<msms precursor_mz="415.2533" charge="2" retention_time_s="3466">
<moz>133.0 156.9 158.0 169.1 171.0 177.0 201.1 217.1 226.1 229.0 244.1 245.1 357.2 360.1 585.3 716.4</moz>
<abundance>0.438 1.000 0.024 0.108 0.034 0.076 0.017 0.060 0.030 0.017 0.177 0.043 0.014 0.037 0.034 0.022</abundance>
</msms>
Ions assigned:
360.1 → y3
244.1 → b2
357.2 → b3
156.9 → y1-H2O
226.1 → b2-H2O
Possible peptides:
  RSILANR (90%)
Mods: none
Molecular formula: C34H64N14O10
Monoisotopic mass: 828.4930 Da
Mass error: -1.1 ppm
Matched intensity: 59%
Cleavages seen: 3 of 6
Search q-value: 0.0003
Organism: Mus musculus
Neutral mass: 828.492 Da

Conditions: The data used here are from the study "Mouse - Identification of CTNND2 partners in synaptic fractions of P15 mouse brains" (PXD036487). organism=Mus musculus. Protease used: trypsin. Note that the data were acquired on Orbitrap Fusion with HCD fragmentation. The fragment scans are low resolution (about ±0.5 m/z).